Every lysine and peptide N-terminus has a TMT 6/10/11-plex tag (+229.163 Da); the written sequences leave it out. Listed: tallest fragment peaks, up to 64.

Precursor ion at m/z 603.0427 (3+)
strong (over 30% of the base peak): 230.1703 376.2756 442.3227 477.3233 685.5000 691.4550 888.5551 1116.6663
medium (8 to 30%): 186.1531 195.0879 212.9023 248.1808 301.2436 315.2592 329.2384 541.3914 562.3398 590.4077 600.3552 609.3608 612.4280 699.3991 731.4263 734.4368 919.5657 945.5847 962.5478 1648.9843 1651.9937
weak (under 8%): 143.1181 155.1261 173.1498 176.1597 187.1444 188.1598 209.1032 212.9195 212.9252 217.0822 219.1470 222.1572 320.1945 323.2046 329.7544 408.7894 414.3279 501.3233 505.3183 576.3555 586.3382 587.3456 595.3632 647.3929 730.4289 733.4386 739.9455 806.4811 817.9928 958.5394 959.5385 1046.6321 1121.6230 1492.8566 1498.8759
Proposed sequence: not identified
Observed mass: 1806.106 Da

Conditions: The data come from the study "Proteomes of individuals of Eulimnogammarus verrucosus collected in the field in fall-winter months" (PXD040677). The proteins were cleaved with trypsin. For these measurements the instrument was Q Exactive HF. Peaks come from MaxQuant's processed lists, in which most multiply charged fragments are given as 1+.